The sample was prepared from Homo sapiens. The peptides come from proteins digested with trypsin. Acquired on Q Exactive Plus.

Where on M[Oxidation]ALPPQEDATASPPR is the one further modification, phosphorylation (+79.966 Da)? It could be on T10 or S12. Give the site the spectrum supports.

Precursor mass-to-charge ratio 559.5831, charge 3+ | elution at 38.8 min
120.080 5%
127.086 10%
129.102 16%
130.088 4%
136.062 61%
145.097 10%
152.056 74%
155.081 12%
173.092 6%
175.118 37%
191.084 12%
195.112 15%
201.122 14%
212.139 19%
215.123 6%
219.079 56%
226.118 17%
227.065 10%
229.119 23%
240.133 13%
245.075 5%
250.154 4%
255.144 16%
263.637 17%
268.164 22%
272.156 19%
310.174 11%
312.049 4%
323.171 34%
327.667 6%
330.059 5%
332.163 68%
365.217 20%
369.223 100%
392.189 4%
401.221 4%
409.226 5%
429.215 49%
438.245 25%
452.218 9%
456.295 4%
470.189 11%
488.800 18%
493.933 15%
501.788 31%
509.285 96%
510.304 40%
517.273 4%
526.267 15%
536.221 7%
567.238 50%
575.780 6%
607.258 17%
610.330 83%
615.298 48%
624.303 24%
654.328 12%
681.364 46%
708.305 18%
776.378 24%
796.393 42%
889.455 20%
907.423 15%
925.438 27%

Fits S12, not T10: y4 at 536.221 and y5 at 607.258. The site is S12, that is, M[Oxidation]ALPPQEDATAS[Phospho]PPR.

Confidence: secure, 99%
Assignments: 175.12 (y1) | 369.22 (y3) | 536.22 (y4) | 607.26 (y5) | 708.31 (y6) | 219.08 (b2) | 332.16 (b3) | 429.22 (b4) | 526.27 (b5) | 654.33 (b6) | 255.14 (y2-NH3) | 438.25 (y4-H3PO4) | 509.29 (y5-H3PO4) | 610.33 (y6-H3PO4) | 681.36 (y7-H3PO4) | 796.39 (y8-H3PO4) | 925.44 (y9-H3PO4) | 567.24 (y10-H2O 2+) | 575.78 (y11-H3PO4 2+) | 624.30 (y12-H3PO4 2+) | 155.08 (b2-CH4SO) | 268.16 (b3-CH4SO) | 365.22 (b4-CH4SO) | 191.08 (a2) | 401.22 (a4) | 145.10 (int(AT-CO)) | 173.09 (int(AT)) | 195.11 (int(PP)) | 226.12 (int(PQ)) | 227.07 (int(ED-H2O)) | 245.08 (int(ED)) | 323.17 (int(PPQ)) | 470.19 (int(PQED))